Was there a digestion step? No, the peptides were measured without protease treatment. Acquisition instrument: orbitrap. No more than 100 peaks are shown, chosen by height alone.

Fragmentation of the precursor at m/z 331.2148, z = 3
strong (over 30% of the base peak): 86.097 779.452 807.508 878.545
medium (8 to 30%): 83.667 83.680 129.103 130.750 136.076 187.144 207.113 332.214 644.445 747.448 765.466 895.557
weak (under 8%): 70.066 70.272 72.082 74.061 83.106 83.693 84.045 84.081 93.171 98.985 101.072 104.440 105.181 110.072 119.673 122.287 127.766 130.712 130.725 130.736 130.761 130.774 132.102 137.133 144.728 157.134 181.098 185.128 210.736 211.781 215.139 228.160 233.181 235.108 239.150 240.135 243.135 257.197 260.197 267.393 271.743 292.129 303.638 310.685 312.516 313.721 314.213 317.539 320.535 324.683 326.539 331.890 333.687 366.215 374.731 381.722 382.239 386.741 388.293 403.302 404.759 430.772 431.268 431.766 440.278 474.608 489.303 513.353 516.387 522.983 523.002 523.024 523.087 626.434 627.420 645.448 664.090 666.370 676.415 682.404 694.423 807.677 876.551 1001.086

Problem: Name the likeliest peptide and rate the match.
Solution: IAYQKKKL
Confidence: firm

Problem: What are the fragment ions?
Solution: 84.045 is immonium Q-NH3, 84.081 is immonium K-NH3, 86.097 is immonium L/I, 101.072 is immonium Q, 132.102 is y1, 136.076 is immonium Y, 157.134 is a2, 185.128 is b2, 207.113 is AY-CO internal, 235.108 is AY internal, 257.197 is KK internal, 260.197 is y2, 292.129 is YQ internal, 314.213 is y5-NH3++, 388.293 is y3, 430.772 is b7++, 431.268 is y7-NH3++, 431.766 is y7-NH3++ 13C, 513.353 is QKKK internal, 516.387 is y4, 627.420 is y5-NH3, 644.445 is y5, 645.448 is y5 13C, 807.508 is y6, 878.545 is y7